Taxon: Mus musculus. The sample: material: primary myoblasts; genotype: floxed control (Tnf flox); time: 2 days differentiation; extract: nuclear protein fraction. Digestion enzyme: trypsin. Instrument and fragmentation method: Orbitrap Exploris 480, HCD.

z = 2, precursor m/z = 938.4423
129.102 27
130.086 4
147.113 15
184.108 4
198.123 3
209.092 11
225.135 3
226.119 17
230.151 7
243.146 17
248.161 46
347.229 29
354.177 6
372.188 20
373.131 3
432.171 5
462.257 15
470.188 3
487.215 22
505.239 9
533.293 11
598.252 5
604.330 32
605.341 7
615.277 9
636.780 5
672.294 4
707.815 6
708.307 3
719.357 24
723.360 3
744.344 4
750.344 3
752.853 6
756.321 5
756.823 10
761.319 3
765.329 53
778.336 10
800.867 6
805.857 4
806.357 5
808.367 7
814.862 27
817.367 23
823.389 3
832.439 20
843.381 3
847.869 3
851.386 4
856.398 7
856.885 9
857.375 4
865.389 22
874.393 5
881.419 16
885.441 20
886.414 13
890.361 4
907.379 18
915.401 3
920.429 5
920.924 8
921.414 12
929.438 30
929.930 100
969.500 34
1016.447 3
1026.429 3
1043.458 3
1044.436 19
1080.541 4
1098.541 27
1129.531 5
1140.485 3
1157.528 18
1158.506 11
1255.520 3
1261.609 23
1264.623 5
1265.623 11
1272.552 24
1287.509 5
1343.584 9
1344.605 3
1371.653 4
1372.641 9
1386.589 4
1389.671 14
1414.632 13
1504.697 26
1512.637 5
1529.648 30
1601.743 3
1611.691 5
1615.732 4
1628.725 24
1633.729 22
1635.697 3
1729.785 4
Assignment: NKEDQYEHLDAADVTK (confident)
Chemical formula: C79H122N22O31; Calculated mass: 1874.8646 Da; Share of listed intensity explained: 84%; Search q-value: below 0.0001; From protein: Heat shock 70 kDa protein 4 (Hspa4, Q61316); Position in protein: 719-734; Taxon: Mus musculus; Order not fixed by the main ion series: none
Assignments: y_1 = 147.113 | y_2 = 248.161 | y_3 = 347.229 | y_4 = 462.257 | y_5 = 533.293 | y_6 = 604.330 | y_7 = 719.357 | y_8 = 832.439 | y_9 = 969.500 | y_10 = 1098.541 | y_11 = 1261.609 | y_12 = 1389.671 | y_13 = 1504.697 | y_13^2 = 752.853 | y_14 = 1633.729 | y_14^2 = 817.367 | y_15^2 = 881.419 | b_2 = 243.146 | b_3 = 372.188 | b_4 = 487.215 | b_5 = 615.277 | b_6 = 778.336 | b_7 = 907.379 | b_8 = 1044.436 | b_9 = 1157.528 | b_10 = 1272.552 | b_10^2 = 636.780 | b_11 = 1343.584 | b_11^2 = 672.294 | b_12 = 1414.632 | b_12^2 = 707.815 | b_13 = 1529.648 | b_13^2 = 765.329 | b_14 = 1628.725 | b_14^2 = 814.862 | b_15 = 1729.785 | b_15^2 = 865.389 | y_1-H2O = 129.102 | y_1-NH3 = 130.086 | y_2-H2O = 230.151 | y_10-H2O = 1080.541 | y_12-H2O = 1371.653 | y_12-NH3 = 1372.641 | y_13-NH3^2 = 744.344 | y_14-H2O = 1615.732 | y_14-H2O^2 = 808.367 | b_2-H2O = 225.135 | b_2-NH3 = 226.119 | b_3-H2O = 354.177 | b_4-NH3 = 470.188 | b_5-NH3 = 598.252 | b_6-NH3 = 761.319 | b_7-NH3 = 890.361 | b_8-H2O = 1026.429 | b_9-NH3 = 1140.485 | b_10-NH3 = 1255.520 | b_13-NH3 = 1512.637 | b_13-H2O^2 = 756.321 | b_13-NH3^2 = 756.823 | b_14-NH3 = 1611.691 | b_14-H2O^2 = 805.857 | b_14-NH3^2 = 806.357 | b_15-NH3^2 = 856.885 | a_6 = 750.344 | a_8 = 1016.447 | a_9 = 1129.531 | parent-H2O^2 = 929.438 | parent-NH3^2 = 929.930